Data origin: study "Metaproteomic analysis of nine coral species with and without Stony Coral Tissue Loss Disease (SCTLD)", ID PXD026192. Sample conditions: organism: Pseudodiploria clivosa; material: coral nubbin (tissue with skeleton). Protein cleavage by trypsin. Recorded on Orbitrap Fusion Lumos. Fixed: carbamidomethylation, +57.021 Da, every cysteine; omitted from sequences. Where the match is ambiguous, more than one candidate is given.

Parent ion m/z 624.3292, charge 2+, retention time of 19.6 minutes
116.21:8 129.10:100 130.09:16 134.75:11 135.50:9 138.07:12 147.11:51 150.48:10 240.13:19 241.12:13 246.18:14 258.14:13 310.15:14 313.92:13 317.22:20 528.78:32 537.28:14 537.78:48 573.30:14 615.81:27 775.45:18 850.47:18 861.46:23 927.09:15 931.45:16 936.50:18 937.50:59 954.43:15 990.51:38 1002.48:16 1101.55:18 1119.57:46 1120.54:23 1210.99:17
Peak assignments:
- 129.10: y1-H2O+
- 130.09: y1-NH3+
- 147.11: y1+
- 240.13: b2-H2O+
- 241.12: b2-NH3+
- 246.18: y2+
- 258.14: b2+
- 317.22: y3+
- 615.81: precursor-NH3++
- 861.46: y9+
- 931.45: b9+
- 990.51: y10+
- 1002.48: b10+
- 1101.55: b11+
- 1119.57: y11+
Ranking: {"KEESGATVEAVK": "99%"}
Modifications: none | Calculated mass: 1246.6405 Da | Intensity explained: 54% | Bond coverage: 6 of 11 | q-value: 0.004 | Neutral mass: 1246.644 Da | Cleavage: one end was not made by the enzyme